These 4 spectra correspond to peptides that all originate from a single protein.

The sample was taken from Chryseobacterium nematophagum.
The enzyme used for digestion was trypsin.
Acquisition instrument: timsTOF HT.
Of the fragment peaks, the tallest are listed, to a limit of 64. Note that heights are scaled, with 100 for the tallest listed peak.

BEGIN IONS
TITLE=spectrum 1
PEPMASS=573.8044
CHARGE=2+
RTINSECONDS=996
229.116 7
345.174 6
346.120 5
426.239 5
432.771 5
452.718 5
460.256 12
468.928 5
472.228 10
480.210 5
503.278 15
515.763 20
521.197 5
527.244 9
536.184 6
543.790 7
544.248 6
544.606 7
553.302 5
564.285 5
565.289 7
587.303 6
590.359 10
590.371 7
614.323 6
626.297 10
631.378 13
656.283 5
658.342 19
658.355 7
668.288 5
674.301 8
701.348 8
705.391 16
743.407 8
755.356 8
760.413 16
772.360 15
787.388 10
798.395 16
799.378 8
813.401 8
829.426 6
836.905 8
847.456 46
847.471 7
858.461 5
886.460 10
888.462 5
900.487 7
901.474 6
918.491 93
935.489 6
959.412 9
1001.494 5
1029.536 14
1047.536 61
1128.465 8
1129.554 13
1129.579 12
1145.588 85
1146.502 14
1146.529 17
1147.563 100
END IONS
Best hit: VEASEKEINK
Estimated confidence: 99%
Fragment assignments: 918.491 (y_8), 1047.536 (y_9), 847.456 (y_7), 515.763 (y_9-NH3^2+), 760.413 (y_6), 503.278 (y_4), 1029.536 (y_9-H2O), 631.378 (y_5), 886.460 (b_8), 743.407 (y_6-NH3), 755.356 (b_7-H2O), 229.116 (b_2), 565.289 (precursor-NH3^2+), 900.487 (y_8-H2O), 829.426 (y_7-H2O), 901.474 (y_8-NH3), 858.461 (a_8)

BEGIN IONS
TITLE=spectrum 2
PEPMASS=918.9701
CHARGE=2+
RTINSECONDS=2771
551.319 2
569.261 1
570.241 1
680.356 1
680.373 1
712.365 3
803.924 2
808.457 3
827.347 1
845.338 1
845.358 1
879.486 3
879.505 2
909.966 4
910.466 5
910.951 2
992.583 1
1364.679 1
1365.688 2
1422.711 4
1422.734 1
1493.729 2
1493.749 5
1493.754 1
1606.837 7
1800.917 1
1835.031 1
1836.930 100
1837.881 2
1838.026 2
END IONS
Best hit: ETLAGDEELAKELGFSK
Estimated confidence: 99%
Fragment assignments: 1836.930 (precursor), 1606.837 (y_15), 1493.749 (y_14), 910.466 (precursor-NH3^2+), 1422.711 (y_13), 909.966 (precursor-H2O^2+), 879.486 (y_8), 808.457 (y_7), 803.924 (y_15^2+), 551.319 (y_5), 1365.688 (y_12), 992.583 (y_9), 680.356 (y_6), 827.347 (b_8-H2O), 845.358 (b_8), 569.261 (b_6-H2O)

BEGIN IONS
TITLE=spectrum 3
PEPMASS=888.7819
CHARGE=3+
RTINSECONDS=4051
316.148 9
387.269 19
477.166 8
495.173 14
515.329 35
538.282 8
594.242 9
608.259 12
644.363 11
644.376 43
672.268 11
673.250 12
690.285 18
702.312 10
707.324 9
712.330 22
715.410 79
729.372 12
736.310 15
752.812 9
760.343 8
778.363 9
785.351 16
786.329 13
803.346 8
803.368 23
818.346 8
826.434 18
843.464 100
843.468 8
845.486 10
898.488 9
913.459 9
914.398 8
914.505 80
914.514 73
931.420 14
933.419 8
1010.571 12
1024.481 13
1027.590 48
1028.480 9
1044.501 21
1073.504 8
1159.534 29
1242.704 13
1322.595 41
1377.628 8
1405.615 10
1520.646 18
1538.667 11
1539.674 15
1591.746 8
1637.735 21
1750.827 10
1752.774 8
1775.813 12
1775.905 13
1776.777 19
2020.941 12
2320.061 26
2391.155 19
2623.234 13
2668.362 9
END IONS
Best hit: LMTDNDIQLDYTDVLAQAEQLVR
Estimated confidence: 99%
Fragment assignments: 914.505 (y_8), 715.410 (y_6), 1027.590 (y_9), 644.376 (y_5), 1322.595 (b_11), 515.329 (y_4), 1159.534 (b_10), 803.368 (b_7), 1637.735 (b_14), 1044.501 (b_9), 387.269 (y_3), 2391.155 (b_21), 1520.646 (b_13-H2O), 826.434 (y_7-NH3), 690.285 (b_6), 785.351 (b_7-H2O), 1539.674 (b_13 iso1), 931.420 (b_8), 495.173 (internal-DYTD), 786.329 (b_7-NH3), 673.250 (b_6-NH3), 1010.571 (y_9-NH3), 2020.941 (b_18), 672.268 (b_6-H2O), 1538.667 (b_13), 1405.615 (b_12-H2O), 1750.827 (b_15), 316.148 (internal-TDV), 914.398 (b_8-NH3), 843.468 (y_7)

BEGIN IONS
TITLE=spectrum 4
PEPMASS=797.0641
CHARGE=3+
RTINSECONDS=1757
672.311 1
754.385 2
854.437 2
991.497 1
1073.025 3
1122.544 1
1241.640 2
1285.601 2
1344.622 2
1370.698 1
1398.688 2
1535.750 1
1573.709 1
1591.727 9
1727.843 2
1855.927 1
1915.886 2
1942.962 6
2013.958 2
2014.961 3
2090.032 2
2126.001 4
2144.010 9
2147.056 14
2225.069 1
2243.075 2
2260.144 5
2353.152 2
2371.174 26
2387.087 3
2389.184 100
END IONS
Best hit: ELGFSKEEVEHLHHNEVEVK
Estimated confidence: 99%
Fragment assignments: 2389.184 (precursor), 2147.056 (y_18), 2144.010 (b_18), 1942.962 (y_16), 2260.144 (y_19), 2126.001 (b_18-H2O), 2014.961 (b_17), 2243.075 (b_19), 1398.688 (b_12), 854.437 (y_7), 1915.886 (b_16), 1727.843 (y_14), 2090.032 (y_17), 1241.640 (y_10), 1285.601 (b_11), 991.497 (y_8), 2225.069 (b_19-H2O), 1855.927 (y_15), 1535.750 (b_13), 1370.698 (a_12)

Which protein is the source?
Trigger factor (D1631_06480, A0A3M7LB21).

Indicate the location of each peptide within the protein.
VEASEKEINK (131-140), ETLAGDEELAKELGFSK (214-230), ELGFSKEEVEHLHHNEVEVK (225-244), LMTDNDIQLDYTDVLAQAEQLVR (354-376).

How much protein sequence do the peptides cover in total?
A total of 64 of 444 residues (14%).